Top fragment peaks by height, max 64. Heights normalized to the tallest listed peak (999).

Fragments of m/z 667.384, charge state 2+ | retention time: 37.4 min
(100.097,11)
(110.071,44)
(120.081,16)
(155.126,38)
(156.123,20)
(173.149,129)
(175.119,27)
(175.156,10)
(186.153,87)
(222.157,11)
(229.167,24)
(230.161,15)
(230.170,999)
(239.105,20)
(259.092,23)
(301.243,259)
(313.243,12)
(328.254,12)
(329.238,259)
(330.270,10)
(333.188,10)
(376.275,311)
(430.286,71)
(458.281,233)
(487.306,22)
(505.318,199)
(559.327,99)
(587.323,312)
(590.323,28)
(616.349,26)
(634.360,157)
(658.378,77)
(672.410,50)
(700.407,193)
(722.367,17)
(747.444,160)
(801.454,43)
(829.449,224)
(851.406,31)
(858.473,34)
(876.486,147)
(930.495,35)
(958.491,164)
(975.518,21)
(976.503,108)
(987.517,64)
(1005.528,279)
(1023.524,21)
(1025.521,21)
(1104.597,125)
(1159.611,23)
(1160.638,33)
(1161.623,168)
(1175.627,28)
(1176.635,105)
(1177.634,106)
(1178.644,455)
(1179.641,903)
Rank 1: (tmt)-VEELEEK(tmt), probability 99%
Share of listed intensity explained: 62%
Backbone bonds with an ion: 6 of 6
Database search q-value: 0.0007
Measured neutral mass: 1332.753 Da
Stretches of unproven order: none
Peak annotations:
m/z 230.170: whole tag
m/z 259.092: int. EE
m/z 301.243: a1
m/z 329.238: b1
m/z 376.275: y1
m/z 430.286: a2
m/z 458.281: b2
m/z 487.306: y2-H2O
m/z 505.318: y2
m/z 559.327: a3
m/z 587.323: b3
m/z 616.349: y3-H2O
m/z 634.360: y3
m/z 658.378: parent-H2O 2+
m/z 672.410: a4
m/z 700.407: b4
m/z 747.444: y4
m/z 801.454: a5
m/z 829.449: b5
m/z 858.473: y5-H2O
m/z 876.486: y5
m/z 930.495: a6
m/z 958.491: b6
m/z 987.517: y6-H2O
m/z 1005.528: y6

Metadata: The analysed material came from Rattus norvegicus. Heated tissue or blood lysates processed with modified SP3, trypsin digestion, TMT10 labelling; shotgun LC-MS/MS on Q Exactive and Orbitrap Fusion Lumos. The proteins underwent trypsin digestion. The technique used to fragment the peptides was HCD.